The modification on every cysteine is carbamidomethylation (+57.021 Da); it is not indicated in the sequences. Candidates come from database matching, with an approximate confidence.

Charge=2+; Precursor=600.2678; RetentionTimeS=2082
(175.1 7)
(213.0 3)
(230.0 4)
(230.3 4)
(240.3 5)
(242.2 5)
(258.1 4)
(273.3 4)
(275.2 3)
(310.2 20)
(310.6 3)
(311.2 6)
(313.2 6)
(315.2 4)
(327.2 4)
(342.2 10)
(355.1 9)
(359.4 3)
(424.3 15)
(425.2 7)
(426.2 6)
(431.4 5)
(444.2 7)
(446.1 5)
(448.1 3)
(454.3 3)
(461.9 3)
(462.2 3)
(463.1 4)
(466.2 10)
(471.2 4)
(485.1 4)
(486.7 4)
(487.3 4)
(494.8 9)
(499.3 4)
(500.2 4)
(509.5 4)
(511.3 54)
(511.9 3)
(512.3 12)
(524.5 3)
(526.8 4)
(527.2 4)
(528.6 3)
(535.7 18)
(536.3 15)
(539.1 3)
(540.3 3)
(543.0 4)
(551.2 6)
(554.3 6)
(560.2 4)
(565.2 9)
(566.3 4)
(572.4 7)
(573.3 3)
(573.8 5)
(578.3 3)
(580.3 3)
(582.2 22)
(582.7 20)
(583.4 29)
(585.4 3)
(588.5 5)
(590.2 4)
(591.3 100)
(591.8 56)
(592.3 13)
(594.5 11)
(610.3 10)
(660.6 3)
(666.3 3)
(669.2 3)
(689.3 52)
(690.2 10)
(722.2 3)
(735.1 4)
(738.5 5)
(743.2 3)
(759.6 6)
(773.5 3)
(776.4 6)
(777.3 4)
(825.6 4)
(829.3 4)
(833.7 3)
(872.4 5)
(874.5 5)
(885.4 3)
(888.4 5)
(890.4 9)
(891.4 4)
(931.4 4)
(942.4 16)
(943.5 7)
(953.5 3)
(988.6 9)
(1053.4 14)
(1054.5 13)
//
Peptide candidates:
1. (ac)-SQGM(ox)QVSNYK (almost certain)
Precursor mass error: -6.5 ppm
Explained intensity: 42%
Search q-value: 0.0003
From protein: Arf-GAP domain-containing protein (AB1Y20_006261, A0AB34J5G3)
Residues: 40-49
Precursor neutral mass: 1198.521 Da
Order not shown by the fragments: none
Explained peaks: {"y2": 310.2, "y3": 424.3, "y4": 511.3, "y5": 610.3, "y7": 885.4, "y8": 942.4, "y9^2": 535.7, "b2": 258.1, "b3": 315.2, "b4": 462.2, "b5": 590.2, "b6": 689.3, "b7": 776.4, "b8": 890.4, "b9": 1053.4, "b4-H2O": 444.2, "b8-H2O": 872.4, "p-H2O^2": 591.3, "b6 M+1": 690.2, "b7 M+1": 777.3, "b8 M+1": 891.4, "y8 M+1": 943.5}

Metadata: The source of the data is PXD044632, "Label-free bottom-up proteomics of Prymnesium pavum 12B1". The sample was prepared from Prymnesium parvum. The sample was digested using trypsin. Instrument: Orbitrap Fusion, CID. Fragment masses are of low resolution, good to about 0.5 m/z.